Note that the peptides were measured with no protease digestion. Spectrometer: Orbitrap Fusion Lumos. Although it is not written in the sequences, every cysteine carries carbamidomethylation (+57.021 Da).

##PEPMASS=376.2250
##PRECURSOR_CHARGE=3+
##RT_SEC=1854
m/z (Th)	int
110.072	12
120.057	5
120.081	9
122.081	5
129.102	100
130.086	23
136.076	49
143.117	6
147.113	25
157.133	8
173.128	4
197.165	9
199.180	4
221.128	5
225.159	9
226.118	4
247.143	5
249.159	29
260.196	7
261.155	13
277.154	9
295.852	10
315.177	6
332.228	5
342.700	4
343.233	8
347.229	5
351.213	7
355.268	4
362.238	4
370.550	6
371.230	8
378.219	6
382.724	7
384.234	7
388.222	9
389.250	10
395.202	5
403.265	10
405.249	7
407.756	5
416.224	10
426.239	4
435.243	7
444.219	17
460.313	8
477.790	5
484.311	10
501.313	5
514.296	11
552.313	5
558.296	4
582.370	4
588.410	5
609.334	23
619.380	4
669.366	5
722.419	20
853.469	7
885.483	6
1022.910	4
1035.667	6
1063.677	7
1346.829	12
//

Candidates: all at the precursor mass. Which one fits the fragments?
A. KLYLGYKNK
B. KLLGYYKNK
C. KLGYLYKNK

(A)

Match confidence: near certain, 99%
Identified fragments:
129.102	y(1)-H2O
130.086	y(1)-NH3
136.076	Y immonium
147.113	y(1)
225.159	b(2)-NH3
261.155	y(2)
370.550	precursor-NH3^3
388.222	b(3)-NH3
389.250	y(3)
405.249	b(3)
552.313	y(4)
609.334	y(5)
722.419	y(6)
885.483	y(7)